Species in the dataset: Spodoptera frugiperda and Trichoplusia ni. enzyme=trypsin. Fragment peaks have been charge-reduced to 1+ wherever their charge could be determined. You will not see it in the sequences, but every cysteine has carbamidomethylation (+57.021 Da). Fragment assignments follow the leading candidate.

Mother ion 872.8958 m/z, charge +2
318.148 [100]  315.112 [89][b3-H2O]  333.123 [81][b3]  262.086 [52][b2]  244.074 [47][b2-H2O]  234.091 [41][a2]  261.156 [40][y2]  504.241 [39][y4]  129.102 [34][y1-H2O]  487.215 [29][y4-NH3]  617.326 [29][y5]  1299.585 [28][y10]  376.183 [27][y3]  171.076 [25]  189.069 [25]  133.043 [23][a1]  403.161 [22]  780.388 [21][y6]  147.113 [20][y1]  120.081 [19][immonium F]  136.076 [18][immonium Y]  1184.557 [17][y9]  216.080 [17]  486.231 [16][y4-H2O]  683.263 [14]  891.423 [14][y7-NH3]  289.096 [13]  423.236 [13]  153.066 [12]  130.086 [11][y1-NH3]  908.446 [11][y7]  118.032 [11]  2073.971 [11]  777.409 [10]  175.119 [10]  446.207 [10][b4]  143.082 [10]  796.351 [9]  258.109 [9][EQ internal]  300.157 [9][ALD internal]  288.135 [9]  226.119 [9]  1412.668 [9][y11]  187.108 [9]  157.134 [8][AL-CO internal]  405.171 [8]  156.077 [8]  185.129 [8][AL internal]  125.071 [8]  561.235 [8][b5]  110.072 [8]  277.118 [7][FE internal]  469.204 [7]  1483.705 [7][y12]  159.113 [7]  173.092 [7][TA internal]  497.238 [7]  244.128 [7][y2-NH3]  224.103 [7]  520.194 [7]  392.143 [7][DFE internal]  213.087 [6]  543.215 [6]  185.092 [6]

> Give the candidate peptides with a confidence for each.
CTALDFEQYIQDNK
P(correct): 99%

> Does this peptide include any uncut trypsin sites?
Zero missed sites.